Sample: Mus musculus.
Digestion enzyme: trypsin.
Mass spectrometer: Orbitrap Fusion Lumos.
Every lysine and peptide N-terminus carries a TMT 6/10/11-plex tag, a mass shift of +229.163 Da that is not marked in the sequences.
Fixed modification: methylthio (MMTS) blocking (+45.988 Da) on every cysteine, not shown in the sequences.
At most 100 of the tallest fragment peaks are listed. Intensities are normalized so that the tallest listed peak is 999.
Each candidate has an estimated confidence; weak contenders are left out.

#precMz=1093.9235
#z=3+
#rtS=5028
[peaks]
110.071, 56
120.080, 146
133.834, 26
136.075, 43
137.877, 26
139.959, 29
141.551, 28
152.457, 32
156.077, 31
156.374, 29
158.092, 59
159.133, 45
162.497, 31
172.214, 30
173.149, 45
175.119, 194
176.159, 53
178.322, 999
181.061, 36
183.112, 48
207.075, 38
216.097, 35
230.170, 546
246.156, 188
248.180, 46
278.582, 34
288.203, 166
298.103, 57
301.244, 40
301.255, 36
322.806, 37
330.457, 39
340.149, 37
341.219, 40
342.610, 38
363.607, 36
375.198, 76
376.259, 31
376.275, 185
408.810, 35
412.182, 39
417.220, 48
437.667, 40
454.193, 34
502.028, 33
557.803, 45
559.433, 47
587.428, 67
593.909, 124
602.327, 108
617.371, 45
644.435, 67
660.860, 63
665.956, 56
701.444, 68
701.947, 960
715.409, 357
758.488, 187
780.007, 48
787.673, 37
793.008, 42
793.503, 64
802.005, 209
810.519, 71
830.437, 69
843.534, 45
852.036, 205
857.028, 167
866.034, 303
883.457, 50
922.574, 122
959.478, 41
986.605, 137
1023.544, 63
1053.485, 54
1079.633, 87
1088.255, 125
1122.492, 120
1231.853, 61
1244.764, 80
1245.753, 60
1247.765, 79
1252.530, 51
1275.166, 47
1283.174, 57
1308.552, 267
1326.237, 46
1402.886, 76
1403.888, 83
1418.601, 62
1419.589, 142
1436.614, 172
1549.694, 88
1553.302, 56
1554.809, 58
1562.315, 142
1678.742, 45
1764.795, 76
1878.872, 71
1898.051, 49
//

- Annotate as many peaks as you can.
  158.092 y_1-NH3 | 175.119 y_1 | 216.097 SQ internal | 230.170 intact tag | 246.156 y_2 | 341.219 IVQ internal | 375.198 y_3 | 559.433 a_1 | 587.428 b_1 | 593.909 b_4^2+ | 602.327 y_5 | 644.435 b_5^2+ | 701.947 b_6^2+ | 715.409 y_6 | 758.488 b_7^2+ | 802.005 b_8^2+ | 830.437 y_7 | 857.028 b_9-H2O^2+ | 866.034 b_9^2+ | 922.574 b_10^2+ | 959.478 y_8 | 986.605 b_11^2+ | 1079.633 b_13^2+ | 1088.255 parent-NH3^3+ | 1402.886 b_6 | 1403.888 b_6 13C | 1764.795 y_15

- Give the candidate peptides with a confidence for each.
  KKLETDISQIQGEM(diox)EDIVQEAR (very likely)

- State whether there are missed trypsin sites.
  2, C-terminal to K1 and K2.

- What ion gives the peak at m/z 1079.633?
  For m/z 1079.633, the assignment is b_13^2+: the first 13 residues (KKLETDISQIQGE), charge 2+.